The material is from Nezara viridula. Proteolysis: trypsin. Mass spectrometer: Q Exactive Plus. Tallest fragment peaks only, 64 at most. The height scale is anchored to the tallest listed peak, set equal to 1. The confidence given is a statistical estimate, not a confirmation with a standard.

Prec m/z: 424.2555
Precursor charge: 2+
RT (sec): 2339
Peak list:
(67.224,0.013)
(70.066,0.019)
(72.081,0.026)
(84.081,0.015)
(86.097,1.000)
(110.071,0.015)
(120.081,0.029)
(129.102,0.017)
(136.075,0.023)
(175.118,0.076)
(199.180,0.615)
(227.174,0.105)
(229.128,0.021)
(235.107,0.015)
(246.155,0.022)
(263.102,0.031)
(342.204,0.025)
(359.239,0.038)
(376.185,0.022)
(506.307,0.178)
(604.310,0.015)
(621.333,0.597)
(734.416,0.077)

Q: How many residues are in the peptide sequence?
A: 7 residues long.

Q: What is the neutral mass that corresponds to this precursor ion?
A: Using (m/z − 1.00728) × 2, the mass is 846.496 Da.

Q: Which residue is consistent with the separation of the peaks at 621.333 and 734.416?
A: Gap 113.083: leucine or isoleucine (L/I), residue mass 113.084.

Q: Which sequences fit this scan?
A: LIDFLAR
Probability: 99%
Not ruled out: -

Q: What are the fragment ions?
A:
175.12 y1 +R
246.16 y2 +A
359.24 y3 +L
506.31 y4 +F
621.33 y5 +D
734.42 y6 +I
227.17 b2 +LI
342.20 b3 +D
229.13 y2-NH3
604.31 y5-NH3
199.18 a2
235.11 internal DF-CO
263.10 internal DF
376.19 internal IDF
86.10 imm L/I
120.08 imm F

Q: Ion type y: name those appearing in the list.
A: y1, y2, y3, y4, y5 and y6.

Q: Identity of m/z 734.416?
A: The m/z 734.416 peak is y6, meaning the last 6 residues (IDFLAR), charge 1+.